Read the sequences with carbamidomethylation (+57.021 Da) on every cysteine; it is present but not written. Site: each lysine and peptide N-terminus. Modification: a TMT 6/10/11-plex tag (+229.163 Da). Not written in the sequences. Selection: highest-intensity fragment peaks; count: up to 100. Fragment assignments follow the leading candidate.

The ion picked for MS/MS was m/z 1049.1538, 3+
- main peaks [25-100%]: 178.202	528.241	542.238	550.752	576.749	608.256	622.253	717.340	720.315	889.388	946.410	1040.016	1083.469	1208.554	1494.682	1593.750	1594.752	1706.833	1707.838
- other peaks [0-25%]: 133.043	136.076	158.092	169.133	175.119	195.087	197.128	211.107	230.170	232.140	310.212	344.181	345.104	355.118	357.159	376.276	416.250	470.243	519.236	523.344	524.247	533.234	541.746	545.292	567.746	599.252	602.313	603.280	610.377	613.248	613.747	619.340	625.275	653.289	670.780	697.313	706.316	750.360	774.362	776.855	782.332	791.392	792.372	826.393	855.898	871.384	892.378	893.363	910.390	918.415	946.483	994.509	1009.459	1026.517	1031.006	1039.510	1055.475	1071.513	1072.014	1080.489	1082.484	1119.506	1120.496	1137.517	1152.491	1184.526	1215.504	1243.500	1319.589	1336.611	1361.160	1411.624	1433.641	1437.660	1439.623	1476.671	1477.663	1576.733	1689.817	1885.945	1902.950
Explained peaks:
- 175.119: y1+ +R
- 232.140: y2+ +G
- 524.247: y4+ +YE
- 653.289: y5+ +E
- 782.332: y6+ +E
- 910.390: y7+ +Q
- 1009.459: y8+ +V
- 1137.517: y9+ +Q
- 1208.554: y10+ +A
- 1336.611: y11+ +Q
- 1437.660: y12+ +T
- 1494.682: y13+ +G
- 1593.750: y14+ +V
- 1706.833: y15+ +L
- 1902.950: y17+ +PV
- 416.250: b1+ +W
- 545.292: b2+ +E
- 602.313: b3+ +G
- 717.340: b4+ +D
- 774.362: b5+ +G
- 889.388: b6+ +N[Deamidated]
- 946.410: b7+ +G
- 1083.469: b8+ +H
- 542.238: b8++
- 1243.500: b9+ +C
- 622.253: b9++
- 670.780: b10++ +P
- 1439.623: b11+ +V
- 720.315: b11++
- 776.855: b12++ +L
- 826.393: b13++ +V
- 158.092: y1-NH3+
- 892.378: y7-H2O+
- 893.363: y7-NH3+
- 1119.506: y9-H2O+
- 1120.496: y9-NH3+
- 1319.589: y11-NH3+
- 1476.671: y13-H2O+
- 1477.663: y13-NH3+
- 1576.733: y14-NH3+
- 1689.817: y15-NH3+
- 1885.945: y17-NH3+
- 871.384: b6-H2O+
- 533.234: b8-H2O++
- 613.248: b9-H2O++
- 918.415: a7+
- 1055.475: a8+
- 1215.504: a9+
- 1411.624: a11+
- 169.133: int PV-CO
- 195.087: int GH
- 197.128: int PV
- 310.212: int PVL
- 345.104: int GDGN[Deamidated]
- 355.118: int GHC
- 357.159: int CPV
- 470.243: int CPVL
- 133.043: immonium C(cam)
- 136.076: immonium Y
- 230.170: cleaved tag
- 613.747: b9-H2O++ iso1
- 1594.752: y14+ iso1
- 1707.838: y15+ iso1
Top candidate: WEGDGN[Deamidated]GHCPVLVGTQAQVQEEYEGR, almost certain, 99%
Modified residues: deamidation on N6
Formula: C131[13C]4H202N37[15N]O47S
Theoretical neutral mass: 3144.4410 Da
Share of listed intensity explained: 72%
Bond coverage: 24 of 25
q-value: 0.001
Species: Mus musculus
Precursor neutral mass: 3144.440 Da
Residues the ladder does not order: Y23-E24

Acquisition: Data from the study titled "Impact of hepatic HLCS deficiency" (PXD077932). Species sampled: Mus musculus. Sample conditions: run type: fraction series; material: liver; genotype: Hlcs floxed; time: 24 h fasted; tmt mix: eGFP-injected control and iCre-injected Hlcs liver knockout; fraction: 22. The sample was digested using trypsin. Measured on Orbitrap Fusion Lumos (HCD).